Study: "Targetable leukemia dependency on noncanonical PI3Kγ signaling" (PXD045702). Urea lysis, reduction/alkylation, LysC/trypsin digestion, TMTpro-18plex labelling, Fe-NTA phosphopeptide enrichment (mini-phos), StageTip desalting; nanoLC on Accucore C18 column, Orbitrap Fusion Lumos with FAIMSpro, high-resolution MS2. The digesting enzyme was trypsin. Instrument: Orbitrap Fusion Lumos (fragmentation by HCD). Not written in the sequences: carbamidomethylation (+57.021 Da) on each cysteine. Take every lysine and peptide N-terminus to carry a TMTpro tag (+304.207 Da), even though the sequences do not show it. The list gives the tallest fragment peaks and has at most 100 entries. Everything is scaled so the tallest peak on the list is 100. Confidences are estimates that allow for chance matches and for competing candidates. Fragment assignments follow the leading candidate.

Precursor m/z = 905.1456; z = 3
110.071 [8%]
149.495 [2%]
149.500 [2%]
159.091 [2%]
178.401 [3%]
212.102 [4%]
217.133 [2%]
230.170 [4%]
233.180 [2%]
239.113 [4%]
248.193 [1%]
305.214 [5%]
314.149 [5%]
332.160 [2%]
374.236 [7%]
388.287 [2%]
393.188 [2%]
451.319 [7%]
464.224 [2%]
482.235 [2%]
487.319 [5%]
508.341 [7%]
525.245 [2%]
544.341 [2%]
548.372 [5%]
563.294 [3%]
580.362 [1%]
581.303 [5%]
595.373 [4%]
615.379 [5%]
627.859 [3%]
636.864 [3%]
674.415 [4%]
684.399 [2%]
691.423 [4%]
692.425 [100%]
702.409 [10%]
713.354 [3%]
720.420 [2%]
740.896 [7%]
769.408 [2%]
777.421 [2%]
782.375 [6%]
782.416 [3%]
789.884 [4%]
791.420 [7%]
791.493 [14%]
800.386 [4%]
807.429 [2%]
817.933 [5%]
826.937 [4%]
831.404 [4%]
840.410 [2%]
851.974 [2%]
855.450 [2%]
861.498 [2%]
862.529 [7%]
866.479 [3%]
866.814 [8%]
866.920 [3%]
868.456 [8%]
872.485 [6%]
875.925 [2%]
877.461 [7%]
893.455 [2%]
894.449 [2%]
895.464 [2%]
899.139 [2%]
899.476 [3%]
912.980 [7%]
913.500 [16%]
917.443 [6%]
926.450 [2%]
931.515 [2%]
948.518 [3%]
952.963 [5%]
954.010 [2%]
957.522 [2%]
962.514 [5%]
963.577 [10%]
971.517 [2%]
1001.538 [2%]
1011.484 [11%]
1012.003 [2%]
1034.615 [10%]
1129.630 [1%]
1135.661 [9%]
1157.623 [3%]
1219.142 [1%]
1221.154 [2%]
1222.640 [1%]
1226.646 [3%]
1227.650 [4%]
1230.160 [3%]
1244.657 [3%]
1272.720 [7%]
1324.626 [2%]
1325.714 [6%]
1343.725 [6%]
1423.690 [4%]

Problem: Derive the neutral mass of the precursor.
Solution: 2712.415 Da, calculated as (m/z − 1.00728) × 3.

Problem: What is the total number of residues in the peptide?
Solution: Peptide length = 21 residues.

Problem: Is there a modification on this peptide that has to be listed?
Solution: Yes. On the peptide: phosphorylation on S1.

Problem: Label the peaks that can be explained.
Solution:
y1 +K 451.319
y2 +G 508.341
y3 +S 595.373
y4 +P 692.425
y5 +V 791.493
y6 +A 862.529
y7 +T 963.577
y8 +A 1034.615
y9 +T 1135.661
y10 +H 1272.720
y10²⁺ 636.864
y14²⁺ 851.974
y16²⁺ +PN 957.522
b4 713.354
b5 +S 800.386
b7 +PN 1011.484
b12²⁺ 789.884
b13²⁺ +T 840.410
b14²⁺ +A 875.925
b15²⁺ +T 926.450
y4-H2O 674.415
y10-H2O²⁺ 627.859
y16-H2O²⁺ 948.518
b2-H3PO4 487.319
b3-H3PO4 544.341
b4-H3PO4 615.379
b5-H3PO4 702.409
b5-H2O 782.375
b7-H3PO4 913.500
b9-H3PO4 1157.623
b10-H3PO4 1244.657
b10-H2O 1324.626
b11-H3PO4 1343.725
b11-H2O 1423.690
b12-H3PO4²⁺ 740.896
b13-H3PO4²⁺ 791.420
b13-H2O²⁺ 831.404
b14-H3PO4²⁺ 826.937
b14-H2O²⁺ 866.920
b15-H3PO4²⁺ 877.461
b15-H2O²⁺ 917.443
b16-H3PO4²⁺ 912.980
b16-H2O²⁺ 952.963
b17-H3PO4²⁺ 962.514
precursor-H3PO4³⁺ 872.485
precursor-H2O³⁺ 899.139
precursor-NH3³⁺ 899.476
PN internal 212.102
HT internal 239.113
PFS-H2O internal 314.149
PFS internal 332.160
H immonium 110.071
tag ion 305.214

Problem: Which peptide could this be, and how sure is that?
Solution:
1. S[+79.9663]IGASPNPFSVHTATAVPSGK (very high)

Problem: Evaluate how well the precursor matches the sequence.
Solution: Error in ppm: +0.6 (calculated m/z 905.1451).